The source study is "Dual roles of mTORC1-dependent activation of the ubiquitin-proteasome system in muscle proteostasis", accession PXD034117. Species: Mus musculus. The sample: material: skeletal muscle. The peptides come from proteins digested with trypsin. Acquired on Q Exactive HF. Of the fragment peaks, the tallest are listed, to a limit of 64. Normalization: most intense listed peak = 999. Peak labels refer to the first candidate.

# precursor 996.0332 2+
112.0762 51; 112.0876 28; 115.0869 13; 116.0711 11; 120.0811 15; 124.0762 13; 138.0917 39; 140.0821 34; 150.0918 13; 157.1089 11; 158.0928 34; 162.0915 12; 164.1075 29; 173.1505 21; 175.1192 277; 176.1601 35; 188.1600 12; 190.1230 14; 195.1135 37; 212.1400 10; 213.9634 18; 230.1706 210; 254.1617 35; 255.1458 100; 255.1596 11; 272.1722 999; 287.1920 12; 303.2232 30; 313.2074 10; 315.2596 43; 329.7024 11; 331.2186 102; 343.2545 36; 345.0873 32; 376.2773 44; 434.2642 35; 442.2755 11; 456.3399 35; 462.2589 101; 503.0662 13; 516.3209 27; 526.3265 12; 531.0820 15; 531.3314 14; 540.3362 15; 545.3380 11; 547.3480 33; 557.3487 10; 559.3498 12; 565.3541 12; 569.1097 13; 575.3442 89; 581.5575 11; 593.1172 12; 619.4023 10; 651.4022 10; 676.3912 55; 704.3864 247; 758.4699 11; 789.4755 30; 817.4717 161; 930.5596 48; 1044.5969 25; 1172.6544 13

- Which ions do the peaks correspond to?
  175.1192 is y(1) | 272.1722 is y(2) | 331.2186 is b(1) | 462.2589 is b(2) | 575.3442 is b(3) | 704.3864 is b(4) | 817.4717 is b(5) | 930.5596 is b(6) | 1044.5969 is b(7) | 1172.6544 is b(8) | 157.1089 is y(1)-H2O | 158.0928 is y(1)-NH3 | 254.1617 is y(2)-H2O | 255.1458 is y(2)-NH3 | 303.2232 is a(1) | 434.2642 is a(2) | 547.3480 is a(3) | 676.3912 is a(4) | 789.4755 is a(5) | 112.0876 is imm(R-NH3) | 120.0811 is imm(F) | 230.1706 is tag ion

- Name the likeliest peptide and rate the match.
  [+229.1629]-TMLELINQLDGFDPR (99%)

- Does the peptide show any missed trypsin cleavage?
  No missed cleavages.

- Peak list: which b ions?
  b1, b2, b3, b4, b5, b6, b7 and b8.

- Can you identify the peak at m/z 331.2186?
  m/z 331.2186 = b(1); the first residue (T), charge 1+.

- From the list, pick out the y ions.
  y1 and y2.